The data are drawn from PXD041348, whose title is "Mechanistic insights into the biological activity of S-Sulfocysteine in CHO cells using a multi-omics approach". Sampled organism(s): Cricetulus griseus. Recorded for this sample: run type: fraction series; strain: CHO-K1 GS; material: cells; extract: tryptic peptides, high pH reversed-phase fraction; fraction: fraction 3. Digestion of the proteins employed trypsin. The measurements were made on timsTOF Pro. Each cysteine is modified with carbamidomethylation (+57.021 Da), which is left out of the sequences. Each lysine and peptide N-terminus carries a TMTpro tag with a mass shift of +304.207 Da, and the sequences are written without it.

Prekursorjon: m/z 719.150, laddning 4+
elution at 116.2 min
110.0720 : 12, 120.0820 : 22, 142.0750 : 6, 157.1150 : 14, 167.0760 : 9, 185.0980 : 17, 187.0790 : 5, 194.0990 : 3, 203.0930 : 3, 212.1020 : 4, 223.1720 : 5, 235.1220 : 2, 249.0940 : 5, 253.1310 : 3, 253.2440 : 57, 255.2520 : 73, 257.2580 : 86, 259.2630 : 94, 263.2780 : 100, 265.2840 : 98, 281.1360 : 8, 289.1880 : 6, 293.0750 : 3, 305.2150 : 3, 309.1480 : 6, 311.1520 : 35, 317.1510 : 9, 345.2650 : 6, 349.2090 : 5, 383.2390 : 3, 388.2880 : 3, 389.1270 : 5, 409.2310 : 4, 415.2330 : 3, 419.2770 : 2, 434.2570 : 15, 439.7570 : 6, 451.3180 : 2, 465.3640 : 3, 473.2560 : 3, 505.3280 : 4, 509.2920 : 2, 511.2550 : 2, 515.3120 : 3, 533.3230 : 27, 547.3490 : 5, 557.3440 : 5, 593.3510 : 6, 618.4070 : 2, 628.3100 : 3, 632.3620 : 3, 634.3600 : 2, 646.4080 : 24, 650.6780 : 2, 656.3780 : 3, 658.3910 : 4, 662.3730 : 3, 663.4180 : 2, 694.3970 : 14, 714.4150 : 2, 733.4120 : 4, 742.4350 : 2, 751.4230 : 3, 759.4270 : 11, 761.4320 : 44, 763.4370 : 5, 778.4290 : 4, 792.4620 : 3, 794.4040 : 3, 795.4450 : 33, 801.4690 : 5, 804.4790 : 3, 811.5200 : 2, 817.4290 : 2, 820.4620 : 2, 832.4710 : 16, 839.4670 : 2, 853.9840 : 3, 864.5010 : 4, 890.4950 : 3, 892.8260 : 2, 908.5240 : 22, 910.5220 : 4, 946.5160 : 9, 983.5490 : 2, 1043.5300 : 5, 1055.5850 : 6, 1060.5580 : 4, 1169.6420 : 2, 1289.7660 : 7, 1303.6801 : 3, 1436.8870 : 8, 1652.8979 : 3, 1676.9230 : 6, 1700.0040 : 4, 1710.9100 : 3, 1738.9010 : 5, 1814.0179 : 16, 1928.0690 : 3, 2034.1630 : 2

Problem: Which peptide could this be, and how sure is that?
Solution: EVLDANNPDKNFLTTAIRPH (99%)

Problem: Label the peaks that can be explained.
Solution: 253.1310 [y2 +PH]; 409.2310 [y3 +R]; 593.3510 [y5 +AI]; 694.3970 [y6 +T]; 795.4450 [y7 +T]; 908.5240 [y8 +L]; 1055.5850 [y9 +F]; 1169.6420 [y10 +N]; 801.4690 [y11++ +K]; 1814.0179 [y13 +PD]; 1928.0690 [y14 +N]; 434.2570 [b1 +E]; 533.3230 [b2 +V]; 646.4080 [b3 +L]; 761.4320 [b4 +D]; 832.4710 [b5 +A]; 946.5160 [b6 +N]; 1060.5580 [b7 +N]; 778.4290 [y7-NH3]; 792.4620 [y11-H2O++]; 515.3120 [b2-H2O]; 1043.5300 [b7-NH3]; 505.3280 [a2]; 618.4070 [a3]; 804.4790 [a5]; 662.3730 [DKN internal]; 759.4270 [NPDK internal]; 110.0720 [imm H]; 120.0820 [imm F]; 305.2150 [tag ion]

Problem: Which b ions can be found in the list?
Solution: b1, b2, b3, b4, b5, b6 and b7.

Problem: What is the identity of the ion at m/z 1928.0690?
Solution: Peak m/z 1928.0690 -> y14: the last 14 residues (NPDKNFLTTAIRPH), charge 1+.